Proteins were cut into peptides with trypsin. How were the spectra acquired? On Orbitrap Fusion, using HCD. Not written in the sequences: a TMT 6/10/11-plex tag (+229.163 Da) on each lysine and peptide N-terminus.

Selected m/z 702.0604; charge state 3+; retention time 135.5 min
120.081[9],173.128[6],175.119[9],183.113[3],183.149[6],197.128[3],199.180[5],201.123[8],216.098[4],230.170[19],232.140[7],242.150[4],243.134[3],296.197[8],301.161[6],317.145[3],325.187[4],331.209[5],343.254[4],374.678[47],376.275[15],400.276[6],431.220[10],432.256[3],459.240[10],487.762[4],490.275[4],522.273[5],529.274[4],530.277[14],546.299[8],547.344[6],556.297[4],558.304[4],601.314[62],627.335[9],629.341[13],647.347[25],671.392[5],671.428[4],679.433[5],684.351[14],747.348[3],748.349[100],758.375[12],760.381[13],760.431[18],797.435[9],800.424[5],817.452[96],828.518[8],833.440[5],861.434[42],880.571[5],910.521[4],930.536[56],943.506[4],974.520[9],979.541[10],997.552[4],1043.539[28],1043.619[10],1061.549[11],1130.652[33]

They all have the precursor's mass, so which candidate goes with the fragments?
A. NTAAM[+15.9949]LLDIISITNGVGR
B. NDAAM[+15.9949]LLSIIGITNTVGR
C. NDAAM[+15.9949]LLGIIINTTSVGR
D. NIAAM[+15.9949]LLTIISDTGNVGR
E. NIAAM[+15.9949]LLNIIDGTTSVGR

Answer: B

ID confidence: 99%
Peak identities:
175.119,y1
232.140,y2
331.209,y3
432.256,y4
546.299,y5
647.347,y6
760.431,y7
817.452,y8
930.536,y9
1043.619,y10
1130.652,y11
459.240,b2
530.277,b3
601.314,b4
748.349,b5
861.434,b6
974.520,b7
1061.549,b8
529.274,y5-NH3
629.341,y6-H2O
800.424,y8-NH3
684.351,b5-CH4SO
797.435,b6-CH4SO
910.521,b7-CH4SO
997.552,b8-CH4SO
1043.539,b8-H2O
833.440,a6
173.128,int. LS-CO
183.113,int. LS-H2O
201.123,int. LS
216.098,int. TN
317.145,int. TNT
230.170,tag ion